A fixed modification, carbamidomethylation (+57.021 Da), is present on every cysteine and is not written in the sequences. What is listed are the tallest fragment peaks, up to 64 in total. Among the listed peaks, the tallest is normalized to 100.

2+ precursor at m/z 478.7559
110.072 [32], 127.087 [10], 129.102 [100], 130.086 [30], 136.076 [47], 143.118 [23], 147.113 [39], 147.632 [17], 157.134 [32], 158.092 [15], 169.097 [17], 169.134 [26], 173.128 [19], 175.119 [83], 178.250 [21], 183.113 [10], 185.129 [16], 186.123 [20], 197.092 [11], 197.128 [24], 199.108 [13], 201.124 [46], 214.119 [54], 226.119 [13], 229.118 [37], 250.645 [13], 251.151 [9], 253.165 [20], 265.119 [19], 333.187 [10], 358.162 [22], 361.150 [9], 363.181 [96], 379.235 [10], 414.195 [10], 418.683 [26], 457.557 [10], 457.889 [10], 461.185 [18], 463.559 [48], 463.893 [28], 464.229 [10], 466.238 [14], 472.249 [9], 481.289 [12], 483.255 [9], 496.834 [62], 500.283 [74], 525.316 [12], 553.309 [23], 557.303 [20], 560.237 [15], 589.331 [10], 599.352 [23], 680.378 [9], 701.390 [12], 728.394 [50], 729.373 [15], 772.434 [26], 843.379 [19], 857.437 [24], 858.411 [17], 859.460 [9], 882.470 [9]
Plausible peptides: {"VEEVPVER": "99%"}
Modified residues: none
Error: -0.2 ppm
Share of listed intensity explained: 25%
Backbone bonds with an ion: 5 of 7
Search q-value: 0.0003
Order not shown by the fragments: P5-E7
Peak assignments:
* 175.12 = y1
* 500.28 = y4
* 728.39 = y6
* 201.12 = a2
* 229.12 = b2
* 857.44 = y7
* 599.35 = y5
* 358.16 = b3
* 158.09 = y1-NH3
* 250.65 = y4++
* 483.26 = y4-NH3

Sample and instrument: Sample: Moorella thermoacetica ATCC 39073. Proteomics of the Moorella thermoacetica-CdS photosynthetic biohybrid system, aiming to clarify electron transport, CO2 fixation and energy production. Sample details: strain: ATCC 39073. For digestion, trypsin was used. Mass spectrometer: Orbitrap Fusion Lumos. Fragmentation method: HCD.